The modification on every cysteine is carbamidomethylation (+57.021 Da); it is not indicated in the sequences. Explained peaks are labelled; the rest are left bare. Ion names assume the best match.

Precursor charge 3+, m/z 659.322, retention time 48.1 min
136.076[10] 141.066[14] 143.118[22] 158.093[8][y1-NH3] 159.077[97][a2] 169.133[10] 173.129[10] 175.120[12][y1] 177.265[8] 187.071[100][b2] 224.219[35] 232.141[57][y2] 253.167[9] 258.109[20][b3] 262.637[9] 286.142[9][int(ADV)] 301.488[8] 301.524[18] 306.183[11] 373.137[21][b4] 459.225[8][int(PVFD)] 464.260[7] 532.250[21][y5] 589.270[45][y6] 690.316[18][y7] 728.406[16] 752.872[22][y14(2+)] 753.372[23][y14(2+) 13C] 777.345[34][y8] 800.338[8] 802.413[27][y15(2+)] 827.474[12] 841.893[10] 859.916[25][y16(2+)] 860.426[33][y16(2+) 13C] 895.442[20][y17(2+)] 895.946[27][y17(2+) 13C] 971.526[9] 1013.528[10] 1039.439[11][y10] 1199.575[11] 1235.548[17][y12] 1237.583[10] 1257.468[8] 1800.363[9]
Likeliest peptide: DAADVLRPVFDSTGGQDGR
Probability: 0.99
Lower-ranked matches: none
Modifications: none
Protein match: Transaldolase (tal, A0ABY6I3E7)
Protein positions: 87-105
Taxon: Streptomyces peucetius
Neutral mass: 1974.944 Da
Order not shown by the fragments: D1-A2, L6-R7, P8-V9, F10-D11, G15-D17

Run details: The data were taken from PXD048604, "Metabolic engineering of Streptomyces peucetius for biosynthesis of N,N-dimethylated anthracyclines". The origin of the sample is Streptomyces peucetius subsp. caesius. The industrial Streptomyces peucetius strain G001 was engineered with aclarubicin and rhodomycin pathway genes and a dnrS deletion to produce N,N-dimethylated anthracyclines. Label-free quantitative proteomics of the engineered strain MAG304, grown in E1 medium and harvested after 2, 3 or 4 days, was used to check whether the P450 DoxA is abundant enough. Proteolysis: trypsin. Acquisition: HCD on Q Exactive HF.